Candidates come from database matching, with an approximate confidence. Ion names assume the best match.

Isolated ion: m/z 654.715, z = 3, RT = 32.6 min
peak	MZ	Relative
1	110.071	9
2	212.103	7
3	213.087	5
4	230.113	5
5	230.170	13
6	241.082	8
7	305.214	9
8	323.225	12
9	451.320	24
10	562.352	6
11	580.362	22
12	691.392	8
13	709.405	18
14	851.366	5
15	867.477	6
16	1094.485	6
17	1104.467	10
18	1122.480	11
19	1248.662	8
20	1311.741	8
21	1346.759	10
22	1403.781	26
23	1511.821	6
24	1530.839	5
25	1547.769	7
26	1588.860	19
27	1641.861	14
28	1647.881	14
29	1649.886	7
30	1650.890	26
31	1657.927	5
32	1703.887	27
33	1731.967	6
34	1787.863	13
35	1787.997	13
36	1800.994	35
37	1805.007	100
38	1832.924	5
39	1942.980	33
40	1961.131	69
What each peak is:
451.32 → y1 +K[+304.2071]
580.36 → y2 +E
867.48 → y5 +SEA
1311.74 → b6
1511.82 → b8 +AE
562.35 → y2-H2O
305.21 → intact tag
Best hit: [+304.2071]-TK[+304.2071]QESEAEK[+304.2071] (prob. 90%)
Elemental formula: C66[13C]21H147N15[15N]6O28
Monoisotopic mass: 1961.1251 Da
Bonds covered: 4 of 8
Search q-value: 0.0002
Order taken from the database: T1-E4, S5-E6

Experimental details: Taxon: Rattus norvegicus. Recorded for this sample: material: hippocampus; time: young adult (8 weeks old at start); tmt mix: ethanol gavage and water gavage rats; fraction: 1. Proteolysis: trypsin. Data were collected on Q Exactive HF.